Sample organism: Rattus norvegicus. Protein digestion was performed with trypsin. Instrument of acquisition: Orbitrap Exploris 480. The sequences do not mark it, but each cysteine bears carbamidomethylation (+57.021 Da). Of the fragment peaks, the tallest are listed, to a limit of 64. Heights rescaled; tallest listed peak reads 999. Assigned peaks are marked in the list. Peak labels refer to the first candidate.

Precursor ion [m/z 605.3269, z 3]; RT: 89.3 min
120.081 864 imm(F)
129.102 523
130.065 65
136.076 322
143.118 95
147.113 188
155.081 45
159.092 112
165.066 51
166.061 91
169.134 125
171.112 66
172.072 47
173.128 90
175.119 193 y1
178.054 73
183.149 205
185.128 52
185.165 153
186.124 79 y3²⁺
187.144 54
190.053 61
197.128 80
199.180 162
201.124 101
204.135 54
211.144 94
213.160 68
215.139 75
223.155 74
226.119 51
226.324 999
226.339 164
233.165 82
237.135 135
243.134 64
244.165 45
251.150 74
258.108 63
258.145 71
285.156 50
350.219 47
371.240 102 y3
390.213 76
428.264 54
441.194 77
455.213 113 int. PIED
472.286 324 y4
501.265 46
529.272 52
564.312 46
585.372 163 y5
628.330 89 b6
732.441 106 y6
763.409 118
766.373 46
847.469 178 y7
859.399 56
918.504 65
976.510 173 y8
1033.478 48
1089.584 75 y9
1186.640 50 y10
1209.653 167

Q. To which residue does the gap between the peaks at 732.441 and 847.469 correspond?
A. The two peaks differ by 115.028; this matches aspartate (D), residue mass 115.027.

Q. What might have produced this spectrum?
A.
1. ASQELVPIEDFITPVR	very strong

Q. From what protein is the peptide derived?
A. Large ribosomal subunit protein mL40 (Mrpl40, P83565), residues 78 to 93.